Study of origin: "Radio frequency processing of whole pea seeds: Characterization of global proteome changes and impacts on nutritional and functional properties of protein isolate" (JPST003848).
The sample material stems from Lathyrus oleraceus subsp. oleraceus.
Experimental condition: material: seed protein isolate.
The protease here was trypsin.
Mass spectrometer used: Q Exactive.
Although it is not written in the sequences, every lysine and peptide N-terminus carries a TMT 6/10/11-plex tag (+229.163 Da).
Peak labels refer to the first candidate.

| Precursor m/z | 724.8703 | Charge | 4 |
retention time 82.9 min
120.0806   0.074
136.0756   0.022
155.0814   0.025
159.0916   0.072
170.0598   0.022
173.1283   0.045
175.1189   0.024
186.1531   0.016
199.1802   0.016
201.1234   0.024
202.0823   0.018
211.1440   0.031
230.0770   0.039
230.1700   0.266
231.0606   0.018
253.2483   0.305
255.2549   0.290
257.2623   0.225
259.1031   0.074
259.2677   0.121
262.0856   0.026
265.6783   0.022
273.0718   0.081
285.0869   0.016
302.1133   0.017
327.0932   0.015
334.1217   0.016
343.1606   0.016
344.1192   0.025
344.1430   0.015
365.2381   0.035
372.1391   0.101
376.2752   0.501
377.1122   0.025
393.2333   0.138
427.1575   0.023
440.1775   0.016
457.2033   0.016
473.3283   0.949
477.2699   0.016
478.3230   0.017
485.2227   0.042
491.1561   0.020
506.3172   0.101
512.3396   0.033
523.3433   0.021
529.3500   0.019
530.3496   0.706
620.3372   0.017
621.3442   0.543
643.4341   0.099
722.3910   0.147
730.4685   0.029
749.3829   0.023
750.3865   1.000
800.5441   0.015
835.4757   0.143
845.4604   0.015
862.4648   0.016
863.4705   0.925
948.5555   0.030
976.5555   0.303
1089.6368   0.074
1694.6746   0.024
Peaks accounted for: immonium Y at 136.0756, int. GP at 155.0814, immonium W at 159.0916, int. SL-CO at 173.1283, int. SL at 201.1234, int. NS at 202.0823, int. ND at 230.0770, intact tag at 230.1700, int. DD at 231.0606, int. GNS at 259.1031, int. NM[+15.9949] at 262.0856, y3 2+ at 265.6783, int. WD at 302.1133, int. M[+15.9949]W at 334.1217, int. LND at 343.1606, int. NDN at 344.1192, a1 at 365.2381, y1 at 376.2752, int. DNM[+15.9949] at 377.1122, b1 at 393.2333, int. LNDN at 457.2033, y2 at 473.3283, a2 at 478.3230, int. NDNM[+15.9949] at 491.1561, b2 at 506.3172, y3-H2O at 512.3396, y3 at 530.3496, b3 at 621.3442, y4 at 643.4341, a4 at 722.3910, y5 at 730.4685, b4 at 750.3865, a5 at 835.4757, b5-H2O at 845.4604, b5 at 863.4705, a6 at 948.5555, b6 at 976.5555, b7 at 1089.6368
Suggested sequence: YLDELILNDNM[+15.9949]WDDGNSLGPK
ID confidence: confident
Modified residues: oxidation on M11
Elemental formula: C122[13C]8H200N28[15N]2O42S
Precursor error: +5.3 ppm
Intensity explained: 81%
Measured neutral mass: 2895.452 Da
Order taken from the database: N8-N16